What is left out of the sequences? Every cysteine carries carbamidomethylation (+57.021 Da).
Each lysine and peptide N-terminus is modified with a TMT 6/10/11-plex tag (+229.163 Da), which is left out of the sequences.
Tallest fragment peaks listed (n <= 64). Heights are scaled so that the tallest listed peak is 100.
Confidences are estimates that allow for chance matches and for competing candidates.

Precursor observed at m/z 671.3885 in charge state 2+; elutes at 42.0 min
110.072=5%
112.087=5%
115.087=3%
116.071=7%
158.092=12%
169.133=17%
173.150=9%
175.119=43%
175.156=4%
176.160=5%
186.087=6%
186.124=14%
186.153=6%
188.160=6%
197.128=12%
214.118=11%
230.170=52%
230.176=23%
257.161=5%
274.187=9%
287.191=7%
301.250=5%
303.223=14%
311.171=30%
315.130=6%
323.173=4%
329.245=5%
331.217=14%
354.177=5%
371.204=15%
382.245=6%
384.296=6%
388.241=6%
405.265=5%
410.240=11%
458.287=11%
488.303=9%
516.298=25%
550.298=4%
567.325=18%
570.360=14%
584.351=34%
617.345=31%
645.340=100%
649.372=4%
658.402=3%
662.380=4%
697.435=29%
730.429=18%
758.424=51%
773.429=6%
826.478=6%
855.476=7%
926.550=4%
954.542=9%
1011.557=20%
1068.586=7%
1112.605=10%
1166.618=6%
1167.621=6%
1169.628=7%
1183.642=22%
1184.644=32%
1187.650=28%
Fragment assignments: 645.340 -> b4 | 230.170 -> cleaved tag | 758.424 -> b5 | 175.119 -> y1 | 584.351 -> y5 | 617.345 -> a4 | 311.171 -> internal-PVN | 697.435 -> y6 | 516.298 -> b3 | 1011.557 -> y9 | 730.429 -> a5 | 567.325 -> y5-NH3 | 169.133 -> internal-PV-CO | 371.204 -> y3-NH3 | 331.217 -> b1 | 186.124 -> internal-VN-CO | 303.223 -> a1 | 158.092 -> y1-NH3 | 197.128 -> internal-PV | 214.118 -> internal-VN | 410.240 -> internal-PVNV | 488.303 -> a3 | 954.542 -> b7 | 274.187 -> y2 | 855.476 -> b6 | 1068.586 -> b8 | 388.241 -> b2 | 826.478 -> y7 | 186.087 -> internal-GQ | 315.130 -> internal-GQE | 257.161 -> y2-NH3 | 112.087 -> R-NH3 immonium | 662.380 -> parent-H2O++ | 926.550 -> a7
Sequence: TGQEIPVNVR [confident]
Modified residues: only the fixed ones
Chemical formula: C55[13C]4H101N16[15N]O18
Theoretical neutral mass: 1340.7615 Da
Mass error: +0.7 ppm
Bond coverage: 9 of 9
Source protein: Cytosolic non-specific dipeptidase (CNDP2, Q96KP4)
Residues the ladder does not order: none

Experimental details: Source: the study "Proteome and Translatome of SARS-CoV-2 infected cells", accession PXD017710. Biological source: Homo sapiens. Recorded for this sample: run type: fraction series; material: cells; fraction: 3. The digestion used trypsin. Which instrument and fragmentation? Q Exactive HF and HCD.